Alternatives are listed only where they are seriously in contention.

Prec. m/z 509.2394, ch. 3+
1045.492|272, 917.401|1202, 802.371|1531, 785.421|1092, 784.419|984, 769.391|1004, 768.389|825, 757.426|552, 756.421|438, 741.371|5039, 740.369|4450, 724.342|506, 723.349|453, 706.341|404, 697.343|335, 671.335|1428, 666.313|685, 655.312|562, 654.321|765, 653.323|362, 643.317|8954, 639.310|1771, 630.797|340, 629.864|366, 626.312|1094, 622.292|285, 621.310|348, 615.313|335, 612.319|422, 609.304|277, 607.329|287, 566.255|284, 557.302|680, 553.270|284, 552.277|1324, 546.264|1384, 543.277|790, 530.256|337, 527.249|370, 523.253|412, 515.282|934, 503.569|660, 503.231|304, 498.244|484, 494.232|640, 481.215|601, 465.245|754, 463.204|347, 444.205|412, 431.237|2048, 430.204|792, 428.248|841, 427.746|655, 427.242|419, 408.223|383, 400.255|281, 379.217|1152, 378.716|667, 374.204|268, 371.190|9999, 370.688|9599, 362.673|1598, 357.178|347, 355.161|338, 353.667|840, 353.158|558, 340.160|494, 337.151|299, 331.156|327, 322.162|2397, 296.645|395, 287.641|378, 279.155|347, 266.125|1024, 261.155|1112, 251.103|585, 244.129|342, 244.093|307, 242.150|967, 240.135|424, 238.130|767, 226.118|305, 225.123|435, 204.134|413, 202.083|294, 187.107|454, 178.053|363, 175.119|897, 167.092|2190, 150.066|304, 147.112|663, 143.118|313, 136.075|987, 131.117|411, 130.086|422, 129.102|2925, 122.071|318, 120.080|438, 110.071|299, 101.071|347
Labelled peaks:
  147.11 y1
  204.13 y2
  261.16 y3
  408.22 y4
  465.25 y5
  552.28 y6
  639.31 y7
  802.37 y8
  917.40 y9
  1045.49 y10
  523.25 y10(2+)
  630.80 y12(2+)
  666.31 y13(2+)
  266.13 b2
  353.16 b3
  481.22 b4
  609.30 b5
  724.34 b6
  362.67 b6(2+)
  444.21 b7(2+)
  129.10 y1-H2O
  130.09 y1-NH3
  187.11 y2-NH3
  244.13 y3-NH3
  622.29 y7-NH3
  463.20 b4-H2O
  296.65 b5-NH3(2+)
  353.67 b6-H2O(2+)
  167.09 a1
  238.13 a2
  503.23 prec-H2O(3+)
  503.57 prec-NH3(3+)
  101.07 imm(Q)
  110.07 imm(H)
  120.08 imm(F)
  136.08 imm(Y)
Proposed sequence: H[Carbamidomethyl]ASQKDYSSGFGGK, 0.45; [Carbamidomethyl]-HASQKDYSSGFGGK, 0.45

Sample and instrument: Derived from Mus musculus. Sample details: material: keratinocytes; genotype: Cre-inducible TurboID-MAP3K1 transgenic. Enzyme: trypsin. Fragmentation by HCD; spectra measured on Orbitrap Eclipse.